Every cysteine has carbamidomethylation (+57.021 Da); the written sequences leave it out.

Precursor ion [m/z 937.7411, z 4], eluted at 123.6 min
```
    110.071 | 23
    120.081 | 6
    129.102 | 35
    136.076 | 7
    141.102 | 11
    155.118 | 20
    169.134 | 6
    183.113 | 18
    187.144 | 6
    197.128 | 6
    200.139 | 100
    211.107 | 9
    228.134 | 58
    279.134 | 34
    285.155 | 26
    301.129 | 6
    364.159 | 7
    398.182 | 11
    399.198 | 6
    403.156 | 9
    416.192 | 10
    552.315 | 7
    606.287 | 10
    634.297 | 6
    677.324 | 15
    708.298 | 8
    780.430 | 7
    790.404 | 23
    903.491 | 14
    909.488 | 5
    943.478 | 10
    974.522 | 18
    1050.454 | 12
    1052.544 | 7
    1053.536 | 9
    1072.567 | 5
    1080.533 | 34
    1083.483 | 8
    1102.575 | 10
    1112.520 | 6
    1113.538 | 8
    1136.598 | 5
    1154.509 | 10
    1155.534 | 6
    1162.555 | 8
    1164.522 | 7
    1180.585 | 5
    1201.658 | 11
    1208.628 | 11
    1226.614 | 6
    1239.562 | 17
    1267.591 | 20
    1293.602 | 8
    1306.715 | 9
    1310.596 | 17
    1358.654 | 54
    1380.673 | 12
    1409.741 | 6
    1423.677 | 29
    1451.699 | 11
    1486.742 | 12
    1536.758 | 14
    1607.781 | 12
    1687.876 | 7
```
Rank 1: NIGVSNFEPEHLEALLAQVSIKPVINQVEYHPY
Reliability: high
Other possibilities: none in contention
Modified residues: none; Theoretical neutral mass: 3746.9308 Da; Matched intensity: 36%; Measured neutral mass: 3746.935 Da; Peptide ends: one end was not made by the enzyme; Order not fixed by the main ion series: N1-I2, V4-V24, I25-V28, E29-Y30, P32-Y33
Peak assignments: 279.134 = y2; 416.192 = y3; 708.298 = y5; 1162.555 = y9; 228.134 = b2; 285.155 = b3; 398.182 = y3-H2O; 211.107 = b2-NH3; 200.139 = a2; 364.159 = internal-PEH; 552.315 = internal-PVINQ; 606.287 = internal-PEHLE; 677.324 = internal-PEHLEA; 110.071 = H immonium; 120.081 = F immonium; 136.076 = Y immonium

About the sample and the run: Material from Staphylococcus aureus was analysed. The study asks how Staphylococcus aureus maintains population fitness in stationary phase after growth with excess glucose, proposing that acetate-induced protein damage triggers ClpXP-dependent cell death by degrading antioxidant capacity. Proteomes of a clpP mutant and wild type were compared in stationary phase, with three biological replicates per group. 100 µg protein reduced (DTT), alkylated (iodoacetamide), trypsin digested, C18 cleaned; 500 ng on 50 cm PepMap C18 nanoLC, 155 min gradient; Orbitrap Fusion Lumos DDA, HCD, MS1 120k, MS2 30k. enzyme=trypsin. Mass spectrometer used: Orbitrap Fusion Lumos.